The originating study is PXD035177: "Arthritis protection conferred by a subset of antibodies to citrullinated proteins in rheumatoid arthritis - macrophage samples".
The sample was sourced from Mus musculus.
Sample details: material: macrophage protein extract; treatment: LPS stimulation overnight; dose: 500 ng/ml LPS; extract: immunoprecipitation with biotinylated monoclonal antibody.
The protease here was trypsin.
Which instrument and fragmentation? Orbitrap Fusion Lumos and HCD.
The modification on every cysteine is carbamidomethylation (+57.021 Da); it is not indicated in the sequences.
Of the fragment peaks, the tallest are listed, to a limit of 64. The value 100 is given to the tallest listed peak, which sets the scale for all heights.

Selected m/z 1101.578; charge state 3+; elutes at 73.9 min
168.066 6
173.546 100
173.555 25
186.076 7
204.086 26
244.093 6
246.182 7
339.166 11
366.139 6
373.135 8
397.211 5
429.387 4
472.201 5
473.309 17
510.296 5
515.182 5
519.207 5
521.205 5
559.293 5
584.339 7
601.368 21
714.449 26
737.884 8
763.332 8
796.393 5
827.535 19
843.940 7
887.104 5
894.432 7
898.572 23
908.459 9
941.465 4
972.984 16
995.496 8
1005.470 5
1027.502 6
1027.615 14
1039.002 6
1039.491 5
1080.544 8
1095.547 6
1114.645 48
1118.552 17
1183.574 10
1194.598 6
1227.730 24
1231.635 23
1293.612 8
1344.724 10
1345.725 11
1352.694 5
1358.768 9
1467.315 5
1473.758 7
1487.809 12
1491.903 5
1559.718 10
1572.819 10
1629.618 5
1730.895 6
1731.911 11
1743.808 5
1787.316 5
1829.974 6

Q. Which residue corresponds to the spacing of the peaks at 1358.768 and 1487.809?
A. The separation is 129.041, consistent with glutamate (E) at residue mass 129.043.

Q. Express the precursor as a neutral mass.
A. Computed: 3301.712 Da. Method: (m/z − 1.00728) × 3.

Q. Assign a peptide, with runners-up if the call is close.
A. MPYEEIKNIILEVNEEMLSEALIQNLVK [0.99]

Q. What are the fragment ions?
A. 1114.645 = y10, 714.449 = y6, 1227.730 = y11, 1231.635 = b10, 898.572 = y8, 601.368 = y5, 827.535 = y7, 1118.552 = b9, 473.309 = y4, 972.984 = b16(2+), 1027.615 = y9, 1487.809 = y13, 1731.911 = y15 iso1, 1345.725 = b11 iso1, 1344.724 = b11, 1572.819 = b13, 1358.768 = y12, 908.459 = b15(2+), 763.332 = b6, 373.135 = NEE internal, 584.339 = y5-17, 1473.758 = b12, 843.940 = b14(2+), 246.182 = y2, 244.093 = NE internal, 1730.895 = y15, 1829.974 = y16, 1005.470 = b8, 472.201 = EVNE internal, 521.205 = b4, 519.207 = PYEE internal

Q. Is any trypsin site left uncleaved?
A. Missed after K7; count 1.

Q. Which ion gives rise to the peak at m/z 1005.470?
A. m/z 1005.470: b8, the first 8 residues (MPYEEIKN), charge 1+.

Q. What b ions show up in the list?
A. b4, b6, b8, b9, b10, b11, b12, b13, b14, b15 and b16.